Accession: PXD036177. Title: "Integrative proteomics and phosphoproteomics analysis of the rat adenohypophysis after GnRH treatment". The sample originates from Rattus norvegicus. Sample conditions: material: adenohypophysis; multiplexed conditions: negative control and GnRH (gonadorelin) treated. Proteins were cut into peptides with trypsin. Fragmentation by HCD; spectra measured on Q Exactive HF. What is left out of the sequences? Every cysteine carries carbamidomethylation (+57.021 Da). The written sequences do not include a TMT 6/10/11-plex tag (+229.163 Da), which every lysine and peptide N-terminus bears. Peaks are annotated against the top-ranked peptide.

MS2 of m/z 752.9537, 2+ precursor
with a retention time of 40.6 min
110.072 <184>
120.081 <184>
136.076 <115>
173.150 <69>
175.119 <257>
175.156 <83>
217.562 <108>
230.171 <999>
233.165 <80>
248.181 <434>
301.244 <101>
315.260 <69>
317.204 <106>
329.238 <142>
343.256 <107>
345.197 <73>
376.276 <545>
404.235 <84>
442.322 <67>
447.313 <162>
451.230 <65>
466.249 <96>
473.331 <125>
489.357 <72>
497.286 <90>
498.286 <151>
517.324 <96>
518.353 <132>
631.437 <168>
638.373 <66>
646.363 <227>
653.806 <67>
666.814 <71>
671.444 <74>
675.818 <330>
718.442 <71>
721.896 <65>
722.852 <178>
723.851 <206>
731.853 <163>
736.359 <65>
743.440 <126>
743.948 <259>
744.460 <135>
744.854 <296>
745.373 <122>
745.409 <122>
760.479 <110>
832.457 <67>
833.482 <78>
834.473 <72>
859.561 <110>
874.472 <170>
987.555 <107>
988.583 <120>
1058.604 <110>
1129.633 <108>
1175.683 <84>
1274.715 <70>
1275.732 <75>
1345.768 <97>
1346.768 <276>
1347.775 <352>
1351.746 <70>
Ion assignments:
230.171: tag ion
317.204: b1
376.276: y1
404.235: b2
447.313: y2
517.324: b3
518.353: y3
631.437: y4
646.363: b4
743.948: precursor-H2O^2
760.479: y5
859.561: y6
874.472: b6
987.555: b7
988.583: y7
1058.604: b8
1129.633: b9
Suggested sequence: SSLEVELAAK
Match probability: 99%
Next best: nothing close
Formula: C61[13C]8H119N13[15N]2O21
Calculated mass: 1503.8914 Da
Error: +1.0 ppm
Explained intensity: 37%
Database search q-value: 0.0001